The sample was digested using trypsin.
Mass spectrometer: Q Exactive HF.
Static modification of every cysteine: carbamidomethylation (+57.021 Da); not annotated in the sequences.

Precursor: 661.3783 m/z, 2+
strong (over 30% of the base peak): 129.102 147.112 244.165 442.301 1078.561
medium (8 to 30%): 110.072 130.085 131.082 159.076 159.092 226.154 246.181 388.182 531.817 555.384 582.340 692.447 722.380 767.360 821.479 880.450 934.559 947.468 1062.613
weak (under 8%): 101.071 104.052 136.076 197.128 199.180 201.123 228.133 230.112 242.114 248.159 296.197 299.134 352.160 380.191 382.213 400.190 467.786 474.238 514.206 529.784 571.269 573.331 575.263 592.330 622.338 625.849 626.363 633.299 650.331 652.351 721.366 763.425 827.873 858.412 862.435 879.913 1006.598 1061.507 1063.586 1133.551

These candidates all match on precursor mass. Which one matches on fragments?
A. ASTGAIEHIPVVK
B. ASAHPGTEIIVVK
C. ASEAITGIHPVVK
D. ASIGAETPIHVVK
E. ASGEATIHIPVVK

Option: A; peptide: ASTGAIEHIPVVK. Ion types: b and y; matched: 16 for A, 6 for B, 8 for C, 6 for D and 10 for E.

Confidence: high, 99%
Peak identities: 442.30 is y4 | 129.10 is y1-H2O | 147.11 is y1 | 880.45 is b9 | 246.18 is y2 | 821.48 is y7 | 130.09 is y1-NH3 | 767.36 is b8 | 934.56 is y8 | 159.08 is b2 | 582.34 is y11^2+ | 110.07 is immonium H | 555.38 is y5 | 531.82 is y10^2+ | 1062.61 is y10 | 692.45 is y6 | 131.08 is a2 | 388.18 is b5 | 467.79 is y8^2+ | 573.33 is y11-H2O^2+ | 299.13 is b4-H2O | 242.11 is b3-H2O | 625.85 is y12^2+ | 197.13 is internal PV | 230.11 is internal TGA | 296.20 is internal PVV | 380.19 is internal IEH | 862.44 is b9-H2O | 529.78 is b11-H2O^2+